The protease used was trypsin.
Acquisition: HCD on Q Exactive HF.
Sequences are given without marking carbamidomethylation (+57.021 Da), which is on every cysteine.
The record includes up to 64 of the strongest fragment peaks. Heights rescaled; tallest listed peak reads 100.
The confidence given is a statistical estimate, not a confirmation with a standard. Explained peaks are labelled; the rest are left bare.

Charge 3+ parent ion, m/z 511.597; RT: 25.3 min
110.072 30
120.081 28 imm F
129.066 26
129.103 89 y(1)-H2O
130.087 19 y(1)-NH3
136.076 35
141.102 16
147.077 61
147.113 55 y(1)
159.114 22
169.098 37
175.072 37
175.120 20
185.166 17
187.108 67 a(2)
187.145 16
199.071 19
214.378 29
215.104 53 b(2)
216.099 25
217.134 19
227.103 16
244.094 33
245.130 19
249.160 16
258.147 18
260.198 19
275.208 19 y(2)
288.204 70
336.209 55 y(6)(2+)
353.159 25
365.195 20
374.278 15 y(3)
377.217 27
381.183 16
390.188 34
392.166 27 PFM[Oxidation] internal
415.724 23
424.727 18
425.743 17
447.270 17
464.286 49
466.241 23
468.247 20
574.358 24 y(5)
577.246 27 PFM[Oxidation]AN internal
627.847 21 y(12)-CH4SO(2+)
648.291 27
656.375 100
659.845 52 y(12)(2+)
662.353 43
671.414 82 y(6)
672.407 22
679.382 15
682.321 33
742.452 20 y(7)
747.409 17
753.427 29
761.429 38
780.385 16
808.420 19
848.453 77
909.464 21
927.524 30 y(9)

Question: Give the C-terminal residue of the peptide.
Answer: K, that is, lysine.

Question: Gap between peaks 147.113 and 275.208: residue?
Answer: gap=128.095; residue=lysine (K); residue mass=128.095

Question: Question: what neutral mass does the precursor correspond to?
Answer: 1531.769 Da, found by subtracting 1.00728 from the m/z and multiplying the difference by 3.

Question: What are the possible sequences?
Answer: {"VDPFM[Oxidation]ANAPAEVKK": 0.99}

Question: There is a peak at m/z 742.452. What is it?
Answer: Ion: y(7). m/z: 742.452. Corresponds to the last 7 residues (APAEVKK), charge 1+.

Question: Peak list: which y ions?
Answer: y1, y2, y3, y5, y6, y7, y9 and y12.